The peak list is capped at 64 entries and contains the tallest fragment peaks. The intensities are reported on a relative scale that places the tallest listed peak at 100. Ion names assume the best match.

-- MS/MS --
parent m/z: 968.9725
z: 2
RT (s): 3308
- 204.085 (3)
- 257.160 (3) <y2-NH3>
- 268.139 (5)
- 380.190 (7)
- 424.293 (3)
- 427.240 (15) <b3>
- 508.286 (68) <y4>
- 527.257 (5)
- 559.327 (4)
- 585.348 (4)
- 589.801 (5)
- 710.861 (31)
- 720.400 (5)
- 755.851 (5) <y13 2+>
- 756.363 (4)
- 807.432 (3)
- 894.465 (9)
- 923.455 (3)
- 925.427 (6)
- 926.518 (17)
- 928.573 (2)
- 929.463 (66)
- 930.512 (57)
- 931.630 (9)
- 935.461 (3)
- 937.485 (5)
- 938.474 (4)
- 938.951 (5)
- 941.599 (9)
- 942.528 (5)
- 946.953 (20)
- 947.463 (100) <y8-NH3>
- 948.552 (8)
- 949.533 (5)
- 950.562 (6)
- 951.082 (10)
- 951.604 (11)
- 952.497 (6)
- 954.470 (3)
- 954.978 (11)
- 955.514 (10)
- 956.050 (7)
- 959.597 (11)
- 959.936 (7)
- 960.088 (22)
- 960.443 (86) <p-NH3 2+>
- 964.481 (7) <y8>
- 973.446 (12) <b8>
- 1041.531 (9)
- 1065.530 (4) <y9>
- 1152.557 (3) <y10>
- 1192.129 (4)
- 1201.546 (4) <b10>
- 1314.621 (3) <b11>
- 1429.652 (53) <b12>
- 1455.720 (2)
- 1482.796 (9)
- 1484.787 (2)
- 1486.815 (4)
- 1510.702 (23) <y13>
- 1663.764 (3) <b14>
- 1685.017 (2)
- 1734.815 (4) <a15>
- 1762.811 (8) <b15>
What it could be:
1. [Carbamyl]-VQRPC[Carbamidomethyl]TSTPMIDSFVR - 99%
Theoretical neutral mass: 1935.9295 Da | Species: Homo sapiens | Precursor neutral mass: 1935.930 Da

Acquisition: Biological source: Homo sapiens. Sample conditions: strain: BT-474; material: cultured breast cancer cells; extract: full proteome, hydrophilic strong anion exchange fractionation; fraction: 1. Cleaved with trypsin. Method used for fragmentation: HCD.